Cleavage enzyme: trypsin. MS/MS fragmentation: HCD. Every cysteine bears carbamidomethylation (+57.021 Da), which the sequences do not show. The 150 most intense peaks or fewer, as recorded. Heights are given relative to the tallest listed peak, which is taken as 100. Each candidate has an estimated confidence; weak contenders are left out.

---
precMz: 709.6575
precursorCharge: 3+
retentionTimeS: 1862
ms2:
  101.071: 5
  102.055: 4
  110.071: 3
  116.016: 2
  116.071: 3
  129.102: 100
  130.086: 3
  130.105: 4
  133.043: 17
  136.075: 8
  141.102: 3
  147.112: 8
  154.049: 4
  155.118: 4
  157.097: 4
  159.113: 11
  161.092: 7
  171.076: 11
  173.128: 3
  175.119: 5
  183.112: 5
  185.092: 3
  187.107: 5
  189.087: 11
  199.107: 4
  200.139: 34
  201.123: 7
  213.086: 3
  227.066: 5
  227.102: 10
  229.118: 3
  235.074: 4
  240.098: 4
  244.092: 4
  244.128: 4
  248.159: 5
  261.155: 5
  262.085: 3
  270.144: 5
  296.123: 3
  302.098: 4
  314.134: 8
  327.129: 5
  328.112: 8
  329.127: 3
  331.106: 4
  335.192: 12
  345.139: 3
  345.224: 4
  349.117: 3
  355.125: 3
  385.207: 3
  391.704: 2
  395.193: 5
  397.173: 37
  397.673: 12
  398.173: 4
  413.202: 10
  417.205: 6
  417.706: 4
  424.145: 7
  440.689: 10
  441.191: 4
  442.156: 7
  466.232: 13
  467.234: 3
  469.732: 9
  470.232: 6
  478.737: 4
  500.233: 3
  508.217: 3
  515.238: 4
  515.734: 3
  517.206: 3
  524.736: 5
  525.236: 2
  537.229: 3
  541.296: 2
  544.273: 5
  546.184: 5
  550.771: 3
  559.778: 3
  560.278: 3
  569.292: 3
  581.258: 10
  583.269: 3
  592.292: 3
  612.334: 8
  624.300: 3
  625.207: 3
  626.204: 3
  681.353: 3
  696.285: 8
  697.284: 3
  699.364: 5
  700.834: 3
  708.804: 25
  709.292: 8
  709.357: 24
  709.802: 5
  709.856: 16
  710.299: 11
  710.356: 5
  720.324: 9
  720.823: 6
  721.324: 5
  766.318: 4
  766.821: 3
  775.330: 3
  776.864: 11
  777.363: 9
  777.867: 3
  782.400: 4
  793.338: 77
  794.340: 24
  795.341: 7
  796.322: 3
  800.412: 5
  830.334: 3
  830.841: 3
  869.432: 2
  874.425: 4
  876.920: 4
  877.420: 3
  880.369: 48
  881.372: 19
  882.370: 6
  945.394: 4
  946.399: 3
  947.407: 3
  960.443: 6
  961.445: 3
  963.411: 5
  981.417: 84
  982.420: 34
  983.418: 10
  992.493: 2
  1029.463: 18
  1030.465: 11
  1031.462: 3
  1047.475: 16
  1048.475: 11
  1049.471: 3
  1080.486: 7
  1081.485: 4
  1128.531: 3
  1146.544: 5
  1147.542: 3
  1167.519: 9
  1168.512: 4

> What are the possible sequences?
1. AKPESVSTCSVTSPDDMSTK: high, 99%

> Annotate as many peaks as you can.
102.055 imm(E)
116.071 y2-NH3 2+
129.102 y1-H2O
130.086 y1-NH3
130.105 y1-H2O isotope
133.043 imm(C(cam))
147.112 y1
157.097 internal SP-CO
159.113 internal SV-CO
161.092 internal ST-CO
171.076 internal ST-H2O
173.128 internal VT-CO
183.112 b2-NH3
185.092 internal SP
187.107 internal SV
189.087 internal ST
199.107 internal PE-CO
200.139 b2
201.123 internal VT
213.086 internal PD
227.102 internal PE
248.159 y2
262.085 internal TC
296.123 internal PES-H2O
314.134 internal PES
328.112 internal PDD
331.106 internal STC-H2O
335.192 y3
349.117 internal STC
385.207 internal VTSP
391.704 b8-H2O 2+
397.173 y7 2+
397.673 y7 2+ isotope
398.173 y7 2+ 2nd isotope
413.202 internal PESV
440.689 y8 2+
441.191 y8 2+ isotope
466.232 y4
467.234 y4 isotope
500.233 internal PESVS
515.238 b10-H2O 2+
546.184 internal PDDMS
581.258 y5
612.334 b6
624.300 b12 2+
681.353 b7-H2O
696.285 y6
697.284 y6 isotope
699.364 b7
775.330 y7-H2O
782.400 b8-H2O
793.338 y7
794.340 y7 isotope
795.341 y7 2nd isotope
800.412 b8
880.369 y8
881.372 y8 isotope
882.370 y8 2nd isotope
960.443 b9
961.445 b9 isotope
963.411 y9-H2O
981.417 y9
982.420 y9 isotope
983.418 y9 2nd isotope
1029.463 b10-H2O
1030.465 b10-H2O isotope
1031.462 b10-H2O 2nd isotope
1047.475 b10
1048.475 b10 isotope
1049.471 b10 2nd isotope
1080.486 y10
1081.485 y10 isotope
1128.531 b11-H2O
1146.544 b11
1147.542 b11 isotope
1167.519 y11

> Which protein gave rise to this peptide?
Retinoic acid-induced protein 1 (RAI1, Q7Z5J4), residues 548 to 567.

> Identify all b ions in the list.
b2, b6, b7, b8, b9, b10, b11 and b12.

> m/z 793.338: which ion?
At m/z 793.338: y7, corresponding to the last 7 residues (PDDMSTK), charge 1+.